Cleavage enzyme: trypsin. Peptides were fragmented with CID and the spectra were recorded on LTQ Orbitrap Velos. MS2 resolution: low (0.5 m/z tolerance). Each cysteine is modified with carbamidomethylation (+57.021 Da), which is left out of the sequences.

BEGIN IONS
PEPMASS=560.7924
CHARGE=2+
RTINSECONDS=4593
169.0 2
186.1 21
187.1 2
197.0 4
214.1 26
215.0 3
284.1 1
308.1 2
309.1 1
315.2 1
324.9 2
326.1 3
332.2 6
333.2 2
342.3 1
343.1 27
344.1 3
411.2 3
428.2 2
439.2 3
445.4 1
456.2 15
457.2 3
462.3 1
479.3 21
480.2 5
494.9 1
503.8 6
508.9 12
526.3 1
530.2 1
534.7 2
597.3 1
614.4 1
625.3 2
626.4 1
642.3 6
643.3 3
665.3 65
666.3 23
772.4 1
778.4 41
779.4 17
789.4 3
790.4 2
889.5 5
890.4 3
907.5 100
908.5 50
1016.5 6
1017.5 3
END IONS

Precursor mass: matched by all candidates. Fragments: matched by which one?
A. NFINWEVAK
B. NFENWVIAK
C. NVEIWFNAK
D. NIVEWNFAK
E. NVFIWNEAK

It is C, NVEIWFNAK. The b and y ion matches total 1 for A, 3 for B, 12 for C, 6 for D and 3 for E.

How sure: 0.99
Annotation: 186.1 [a2+], 197.0 [b2-NH3+], 214.1 [b2+], 326.1 [b3-NH3+], 332.2 [y3+], 343.1 [b3+], 428.2 [a4+], 439.2 [b4-NH3+], 456.2 [b4+], 457.2 [b4+ M+1], 479.3 [y4+], 480.2 [y4+ M+1], 503.8 [y8++], 625.3 [b5-NH3+], 642.3 [b5+], 643.3 [b5+ M+1], 665.3 [y5+], 666.3 [y5+ M+1], 778.4 [y6+], 779.4 [y6+ M+1], 789.4 [b6+], 790.4 [b6+ M+1], 889.5 [y7-H2O+], 907.5 [y7+], 908.5 [y7+ M+1]